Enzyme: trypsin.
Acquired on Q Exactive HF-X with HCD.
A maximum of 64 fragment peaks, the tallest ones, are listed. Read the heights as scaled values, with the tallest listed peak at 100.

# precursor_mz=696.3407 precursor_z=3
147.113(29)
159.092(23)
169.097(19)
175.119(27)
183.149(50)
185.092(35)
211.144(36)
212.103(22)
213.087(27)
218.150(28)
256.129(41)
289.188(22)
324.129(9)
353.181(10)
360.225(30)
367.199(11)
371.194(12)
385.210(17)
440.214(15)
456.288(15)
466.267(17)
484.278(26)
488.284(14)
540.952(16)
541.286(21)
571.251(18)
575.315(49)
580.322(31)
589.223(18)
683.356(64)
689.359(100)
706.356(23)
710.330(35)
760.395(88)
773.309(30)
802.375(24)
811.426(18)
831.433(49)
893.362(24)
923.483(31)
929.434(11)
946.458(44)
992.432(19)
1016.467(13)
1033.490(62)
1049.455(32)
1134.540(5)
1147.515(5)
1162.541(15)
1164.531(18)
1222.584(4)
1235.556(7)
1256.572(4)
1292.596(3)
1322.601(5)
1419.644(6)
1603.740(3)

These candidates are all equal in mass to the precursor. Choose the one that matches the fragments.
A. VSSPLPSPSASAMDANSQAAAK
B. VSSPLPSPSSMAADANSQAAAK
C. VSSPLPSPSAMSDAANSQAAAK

Pick C, VSSPLPSPSAMSDAANSQAAAK. The counts of b and y ions that match are 18 for A, 17 for B and 21 for C.

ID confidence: high, 99%
Peaks accounted for: 147.113 [y1]; 169.097 [b2-H2O]; 183.149 [int. PL-CO]; 185.092 [int. SP]; 211.144 [int. PL]; 218.150 [y2]; 256.129 [b3-H2O]; 289.188 [y3]; 353.181 [b4-H2O]; 360.225 [y4]; 371.194 [b4]; 385.210 [int. SSPL]; 440.214 [int. PSPSA]; 466.267 [b5-H2O]; 484.278 [b5]; 488.284 [y5]; 571.251 [int. PSPSAM]; 575.315 [y6]; 689.359 [y7]; 710.330 [y15++]; 760.395 [y8]; 802.375 [y17++]; 831.433 [y9]; 923.483 [b10]; 929.434 [y10-NH3]; 946.458 [y10]; 1016.467 [y11-NH3]; 1033.490 [y11]; 1147.515 [y12-NH3]; 1164.531 [y12]; 1256.572 [b13]; 1322.601 [y14]; 1419.644 [y15]; 1603.740 [y17]